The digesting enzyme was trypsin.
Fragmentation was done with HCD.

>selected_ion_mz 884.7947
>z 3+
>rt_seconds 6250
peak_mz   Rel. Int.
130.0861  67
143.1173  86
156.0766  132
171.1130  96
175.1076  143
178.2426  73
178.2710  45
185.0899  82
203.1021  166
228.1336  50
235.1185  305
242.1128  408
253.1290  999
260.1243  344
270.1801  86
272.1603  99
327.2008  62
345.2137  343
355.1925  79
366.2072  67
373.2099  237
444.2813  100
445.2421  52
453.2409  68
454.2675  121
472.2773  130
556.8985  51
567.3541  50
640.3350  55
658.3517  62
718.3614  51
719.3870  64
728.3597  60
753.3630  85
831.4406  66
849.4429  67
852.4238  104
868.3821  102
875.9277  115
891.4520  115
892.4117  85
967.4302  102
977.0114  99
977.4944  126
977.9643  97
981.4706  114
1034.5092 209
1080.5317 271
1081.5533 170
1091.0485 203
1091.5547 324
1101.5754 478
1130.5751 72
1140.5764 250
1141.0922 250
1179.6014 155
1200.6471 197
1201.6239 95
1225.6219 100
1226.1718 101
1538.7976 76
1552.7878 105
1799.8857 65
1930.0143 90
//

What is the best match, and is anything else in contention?
- TTGIVLDSGDGVTHVVPIYAGFSLPH - 0.99

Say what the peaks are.
143.1173 = internal GI-CO, 156.0766 = y1+, 171.1130 = internal GI, 175.1076 = a2+, 185.0899 = b2-H2O+, 203.1021 = b2+, 235.1185 = y2-H2O+, 242.1128 = b3-H2O+, 253.1290 = y2+, 260.1243 = b3+, 270.1801 = internal GIV, 272.1603 = internal TGI, 345.2137 = a4+, 355.1925 = b4-H2O+, 366.2072 = y3+, 373.2099 = b4+, 444.2813 = a5+, 445.2421 = internal PIYA, 453.2409 = y4+, 454.2675 = b5-H2O+, 472.2773 = b5+, 567.3541 = b6-H2O+, 728.3597 = y7+, 891.4520 = y8+, 977.0114 = y19++, 1034.5092 = y20++, 1091.0485 = y21++, 1091.5547 = b22-H2O++, 1101.5754 = y10+, 1140.5764 = y22++, 1200.6471 = y11+, 1225.6219 = y24++

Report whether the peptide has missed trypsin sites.
Missed cleavages: none.

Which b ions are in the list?
b2, b3, b4 and b5.

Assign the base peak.
The identity of the m/z 253.1290 peak is y2+: the last 2 residues (PH), charge 1+.

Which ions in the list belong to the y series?
y1, y2, y3, y4, y7, y8, y10, y11, y19, y20, y21, y22 and y24.